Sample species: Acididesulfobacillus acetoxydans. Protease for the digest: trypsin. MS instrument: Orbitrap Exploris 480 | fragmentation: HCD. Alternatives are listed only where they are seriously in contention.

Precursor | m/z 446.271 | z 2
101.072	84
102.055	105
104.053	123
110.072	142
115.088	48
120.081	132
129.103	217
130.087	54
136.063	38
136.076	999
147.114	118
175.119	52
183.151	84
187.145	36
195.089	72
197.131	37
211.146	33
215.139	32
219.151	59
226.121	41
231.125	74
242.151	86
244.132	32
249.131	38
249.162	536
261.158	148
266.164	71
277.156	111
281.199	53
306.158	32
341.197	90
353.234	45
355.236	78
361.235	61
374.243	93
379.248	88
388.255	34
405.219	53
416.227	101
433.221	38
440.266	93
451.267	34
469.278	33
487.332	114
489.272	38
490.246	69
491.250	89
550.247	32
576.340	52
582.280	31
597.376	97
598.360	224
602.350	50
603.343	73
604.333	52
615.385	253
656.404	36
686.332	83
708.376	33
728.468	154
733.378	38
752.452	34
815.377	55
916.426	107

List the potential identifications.
YLQLLNK [firm]

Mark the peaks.
imm Y 136.076 | a2 249.162 | y5 615.385 | y5-NH3 598.360 | y1-H2O 129.103 | y6 728.468 | y2 261.158 | y1 147.114 | y4 487.332 | b2 277.156 | y3 374.243 | LQ internal 242.151 | imm Q 101.072 | LQL internal 355.236 | y1-NH3 130.087 | b3 405.219 | QLLN internal 469.278 | y2-NH3 244.132
Probable co-eluting peptide: KHIPIYLTEDMVGHK, 4+, precursor 445.99. Ions: b2 266.164 | y3 341.197 | b3 379.248 | y4 440.266 | y6 686.332 | b6 752.452 | y7 815.377 | y8 916.426